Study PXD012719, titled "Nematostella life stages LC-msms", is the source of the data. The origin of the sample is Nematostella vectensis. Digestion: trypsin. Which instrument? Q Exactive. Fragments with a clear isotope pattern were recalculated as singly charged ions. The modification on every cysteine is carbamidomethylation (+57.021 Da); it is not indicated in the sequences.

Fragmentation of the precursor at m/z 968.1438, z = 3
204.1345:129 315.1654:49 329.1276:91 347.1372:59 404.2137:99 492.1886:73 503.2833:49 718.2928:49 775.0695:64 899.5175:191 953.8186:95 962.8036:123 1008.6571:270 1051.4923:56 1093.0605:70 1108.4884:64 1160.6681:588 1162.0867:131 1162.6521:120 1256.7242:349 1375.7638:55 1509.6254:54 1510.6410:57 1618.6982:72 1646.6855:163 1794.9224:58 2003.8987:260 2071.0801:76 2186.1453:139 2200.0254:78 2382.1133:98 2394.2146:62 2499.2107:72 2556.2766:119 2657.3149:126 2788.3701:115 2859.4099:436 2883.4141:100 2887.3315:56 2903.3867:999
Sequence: (carb)-AMTYAHNYLGQTDHPFLPVTVVAEGK
Est. probability: 90%
Modifications: carbamylation on the N-terminus | Molecular formula: C131H196N34O39S | Theoretical neutral mass: 2901.4120 Da | Bond coverage: 13 of 25 | From protein: Gelsolin-like domain-containing protein (NEMVEDRAFT_v1g98476, A7RZ88) | Taxon: Nematostella vectensis | Measured neutral mass: 2901.410 Da
Peak labels: 204.1345: y2; 315.1654: y3-H2O; 329.1276: b3-H2O; 347.1372: b3; 404.2137: y4; 492.1886: b4-H2O; 503.2833: y5; 718.2928: b6; 899.5175: y9; 1093.0605: y20++; 1108.4884: b9; 1256.7242: y12; 1375.7638: y13-H2O; 1509.6254: b13; 1510.6410: b13 isotope; 1618.6982: a14; 1646.6855: b14; 1794.9224: y17; 2003.8987: b17; 2071.0801: y19; 2200.0254: b19; 2382.1133: b21-H2O; 2499.2107: b22; 2556.2766: y23; 2657.3149: y24; 2788.3701: y25